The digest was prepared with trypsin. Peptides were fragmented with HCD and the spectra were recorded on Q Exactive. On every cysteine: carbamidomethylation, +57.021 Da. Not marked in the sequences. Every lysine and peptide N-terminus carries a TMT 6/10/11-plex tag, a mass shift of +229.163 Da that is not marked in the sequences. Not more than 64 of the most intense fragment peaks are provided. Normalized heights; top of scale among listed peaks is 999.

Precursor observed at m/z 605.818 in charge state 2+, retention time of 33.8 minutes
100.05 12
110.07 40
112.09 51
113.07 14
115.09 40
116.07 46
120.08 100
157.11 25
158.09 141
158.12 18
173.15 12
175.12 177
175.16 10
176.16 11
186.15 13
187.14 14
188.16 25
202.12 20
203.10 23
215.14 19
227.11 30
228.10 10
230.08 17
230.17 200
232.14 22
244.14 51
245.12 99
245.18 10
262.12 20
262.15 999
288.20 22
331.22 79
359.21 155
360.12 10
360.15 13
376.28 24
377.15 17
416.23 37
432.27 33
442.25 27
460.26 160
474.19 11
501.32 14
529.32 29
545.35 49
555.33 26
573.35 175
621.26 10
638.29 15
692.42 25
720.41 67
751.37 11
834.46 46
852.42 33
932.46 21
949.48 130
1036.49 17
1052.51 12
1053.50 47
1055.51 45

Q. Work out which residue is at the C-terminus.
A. Arginine, symbol R.

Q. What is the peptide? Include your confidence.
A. ETLFNDSR - 0.99

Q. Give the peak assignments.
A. immonium R-NH3 112.09; immonium F 120.08; y1-H2O 157.11; y1-NH3 158.09; y1 175.12; internal-TL-CO 187.14; internal-TL 215.14; internal-ND 230.08; tag ion 230.17; y2-H2O 244.14; y2-NH3 245.12; y2 262.15; a1 331.22; b1 359.21; y3-NH3 360.15; internal-FND 377.15; a2 432.27; b2-H2O 442.25; b2 460.26; y4-NH3 474.19; a3 545.35; b3-H2O 555.33; b3 573.35; y5-NH3 621.26; y5 638.29; a4 692.42; b4 720.41; y6 751.37; b5 834.46; y7 852.42; b6-NH3 932.46; b6 949.48

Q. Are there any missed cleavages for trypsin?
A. None were missed.

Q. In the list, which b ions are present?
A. b1, b2, b3, b4, b5 and b6.